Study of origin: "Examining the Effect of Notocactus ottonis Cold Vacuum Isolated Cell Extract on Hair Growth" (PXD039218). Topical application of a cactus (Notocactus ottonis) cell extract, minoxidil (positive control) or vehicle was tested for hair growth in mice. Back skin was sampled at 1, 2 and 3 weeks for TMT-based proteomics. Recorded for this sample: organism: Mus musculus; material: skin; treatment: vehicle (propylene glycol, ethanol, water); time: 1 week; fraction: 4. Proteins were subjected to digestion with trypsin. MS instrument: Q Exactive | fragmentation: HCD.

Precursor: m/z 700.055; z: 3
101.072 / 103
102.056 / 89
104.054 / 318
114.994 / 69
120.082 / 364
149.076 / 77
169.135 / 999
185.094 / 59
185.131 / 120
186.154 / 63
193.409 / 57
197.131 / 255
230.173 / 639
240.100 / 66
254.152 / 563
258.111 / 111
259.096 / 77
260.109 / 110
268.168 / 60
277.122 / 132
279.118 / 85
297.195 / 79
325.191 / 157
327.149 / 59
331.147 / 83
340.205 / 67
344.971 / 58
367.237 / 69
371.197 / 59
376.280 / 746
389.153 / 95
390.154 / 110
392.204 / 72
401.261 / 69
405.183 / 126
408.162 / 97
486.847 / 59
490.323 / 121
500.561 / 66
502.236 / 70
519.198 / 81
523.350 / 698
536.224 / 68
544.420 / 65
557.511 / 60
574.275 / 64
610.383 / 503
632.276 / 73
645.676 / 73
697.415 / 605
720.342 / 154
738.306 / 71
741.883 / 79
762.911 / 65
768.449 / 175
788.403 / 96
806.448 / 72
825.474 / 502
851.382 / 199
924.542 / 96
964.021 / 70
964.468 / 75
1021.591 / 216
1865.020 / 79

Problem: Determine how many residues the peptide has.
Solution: 17 residues.

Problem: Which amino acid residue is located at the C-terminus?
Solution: Residue: lysine (K).

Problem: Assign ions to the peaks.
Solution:
y1 376.280
y2 523.350
y3 610.383
y4 697.415
y5 768.449
y6 825.474
y7 924.542
y8 1021.591
b2 185.131
b6 720.342
b7 851.382
b8 964.468
y4-H2O 2+ 340.205
int. PV-CO 169.135
int. PV 197.131
int. QE-H2O 240.100
int. PVG 254.152
int. QE 258.111
int. MQ 260.109
int. EF 277.122
int. FM 279.118
int. PVGA 325.191
int. AMQ 331.147
int. LPVG 367.237
int. MQE 389.153
int. EFM-H2O 390.154
int. FMI 392.204
int. QEF 405.183
int. EFM 408.162
int. MQEF 536.224
Q immonium 101.072
E immonium 102.056
M immonium 104.054
F immonium 120.082
intact tag 230.173

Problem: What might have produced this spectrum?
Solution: LAMQEFMILPVGASSFK[TMT6plex]
Match probability: 99%

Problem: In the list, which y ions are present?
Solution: y1, y2, y3, y4, y5, y6, y7 and y8.

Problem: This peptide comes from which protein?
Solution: Beta-enolase (Eno3, P21550, Mus musculus), residues 163 to 179.

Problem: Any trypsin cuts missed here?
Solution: No missed cleavages.